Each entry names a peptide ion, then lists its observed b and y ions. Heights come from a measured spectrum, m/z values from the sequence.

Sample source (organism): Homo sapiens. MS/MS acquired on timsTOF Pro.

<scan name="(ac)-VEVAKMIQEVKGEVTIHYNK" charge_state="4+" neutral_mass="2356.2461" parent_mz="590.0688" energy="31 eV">
<Mz>1188.637 941.512 775.410 700.370 594.822 585.315 561.278 471.260 424.219 370.197</Mz>
<intensity>41 47 41 45 36 53 43 68 19 100</intensity>
<ion>"y10" "b8" "y6" "b6" "y10 2+" "b10 2+" "y4" "b8 2+" "y3" "b3"</ion>
</scan>

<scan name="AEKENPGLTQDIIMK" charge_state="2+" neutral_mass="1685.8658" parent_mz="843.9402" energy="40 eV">
<Mz>1409.727 1358.698 1296.643 1229.656 1183.559 1115.613 1068.532 1018.560 961.539 940.473 848.455 839.426 747.407 726.342 669.320 619.348 572.267 504.321 458.225 391.237 329.182 278.153</Mz>
<intensity>12 25 13 22 32 26 13 30 27 20 39 13 28 19 36 16 99 34 100 34 31 42</intensity>
<ion>"b13" "y12" "b12" "y11" "b11" "y10" "b10" "y9" "y8" "b9" "y7" "b8" "y6" "b7" "b6" "y5" "b5" "y4" "b4" "y3" "b3" "y2"</ion>
</scan>

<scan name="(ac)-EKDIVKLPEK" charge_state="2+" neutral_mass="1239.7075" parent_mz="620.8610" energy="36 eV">
<Mz>1094.609 965.567 941.567 868.514 755.430 713.456 528.266 415.182 300.155 276.155</Mz>
<intensity>5 29 62 10 29 100 56 24 73 44</intensity>
<ion>"b9" "b8" "y8" "b7" "b6" "y6" "b4" "b3" "b2" "y2"</ion>
</scan>

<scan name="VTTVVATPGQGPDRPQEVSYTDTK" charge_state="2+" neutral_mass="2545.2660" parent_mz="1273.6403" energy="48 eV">
<Mz>714.330 571.345 464.235 401.239 363.187 248.160</Mz>
<intensity>38 65 65 31 100 45</intensity>
<ion>"y6" "b6" "y4" "b4" "y3" "y2"</ion>
</scan>

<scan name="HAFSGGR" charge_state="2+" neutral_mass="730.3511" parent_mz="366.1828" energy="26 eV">
<Mz>594.299 523.262 376.194 356.172 289.162 209.103</Mz>
<intensity>100 50 6 5 11 19</intensity>
<ion>"y6" "y5" "y4" "b3" "y3" "b2"</ion>
</scan>

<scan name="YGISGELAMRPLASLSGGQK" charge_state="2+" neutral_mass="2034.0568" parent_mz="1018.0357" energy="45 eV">
<Mz>1559.825 1359.709 1078.535 957.536 922.434 791.393 747.400 720.356 676.362 607.272 589.330 476.246 389.214 334.176 332.193 275.171</Mz>
<intensity>47 80 12 27 41 14 71 17 14 14 100 29 59 55 71 57</intensity>
<ion>"b15" "b13" "b10" "y10" "b9" "b8" "y8" "b7" "y7" "b6" "y6" "y5" "y4" "b3" "y3" "y2"</ion>
</scan>

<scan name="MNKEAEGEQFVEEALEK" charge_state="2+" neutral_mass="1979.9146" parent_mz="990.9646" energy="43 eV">
<Mz>1478.701 1278.621 1263.567 1092.557 964.499 817.430 760.329 718.362 703.308 589.319 574.265 503.228 460.277 389.239 276.155 147.113</Mz>
<intensity>13 29 29 30 68 29 34 30 100 58 78 92 71 45 41 13</intensity>
<ion>"y13" "y11" "b11" "y9" "y8" "y7" "b7" "y6" "b6" "y5" "b5" "b4" "y4" "y3" "y2" "y1"</ion>
</scan>

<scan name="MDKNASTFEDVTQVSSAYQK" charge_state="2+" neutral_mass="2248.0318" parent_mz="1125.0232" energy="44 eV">
<Mz>1238.536 1225.606 1110.579 1024.440 1011.511 910.463 782.404 748.329 683.336 647.282 596.304 560.250 509.272 489.213 438.235 375.170 275.171</Mz>
<intensity>42 32 23 25 23 56 29 19 51 42 27 19 21 20 25 41 100</intensity>
<ion>"b11" "y11" "y10" "b9" "y9" "y8" "y7" "b7" "y6" "b6" "y5" "b5" "y4" "b4" "y3" "b3" "y2"</ion>
</scan>